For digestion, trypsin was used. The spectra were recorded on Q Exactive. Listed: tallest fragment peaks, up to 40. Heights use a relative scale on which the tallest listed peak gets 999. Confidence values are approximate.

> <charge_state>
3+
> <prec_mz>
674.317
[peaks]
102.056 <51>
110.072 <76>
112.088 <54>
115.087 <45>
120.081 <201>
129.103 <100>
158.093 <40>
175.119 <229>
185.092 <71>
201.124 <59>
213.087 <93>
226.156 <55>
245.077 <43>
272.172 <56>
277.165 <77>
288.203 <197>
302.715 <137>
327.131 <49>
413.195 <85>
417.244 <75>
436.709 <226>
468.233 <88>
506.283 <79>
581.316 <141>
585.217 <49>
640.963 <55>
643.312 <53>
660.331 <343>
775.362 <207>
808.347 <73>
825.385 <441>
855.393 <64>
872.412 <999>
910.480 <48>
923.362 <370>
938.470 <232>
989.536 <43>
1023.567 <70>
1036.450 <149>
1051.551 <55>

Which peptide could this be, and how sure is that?
RQNS(ph)IEDLIPDNEELR, 0.99

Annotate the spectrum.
{"175.119": "y1", "288.203": "y2", "417.244": "y3", "660.331": "y5", "775.362": "y6", "872.412": "y7", "436.709": "y7++", "923.362": "b7", "1036.450": "b8", "158.093": "y1-NH3", "468.233": "b4-H3PO4", "581.316": "b5-H3PO4", "825.385": "b7-H3PO4", "413.195": "b7-H3PO4++", "938.470": "b8-H3PO4", "1051.551": "b9-H3PO4", "185.092": "PD-CO internal", "213.087": "PD internal", "245.077": "ED internal", "327.131": "PDN internal", "585.217": "PDNEE internal", "102.056": "imm. E", "112.088": "imm. R-NH3"}

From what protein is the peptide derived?
DUF887 domain-containing protein (NCU02977, F5HFU8), residues 344 to 359.

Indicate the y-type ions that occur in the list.
y1, y2, y3, y5, y6 and y7.

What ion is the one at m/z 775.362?
m/z 775.362, ion y6, the last 6 residues (DNEELR), charge 1+.

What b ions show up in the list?
b7 and b8.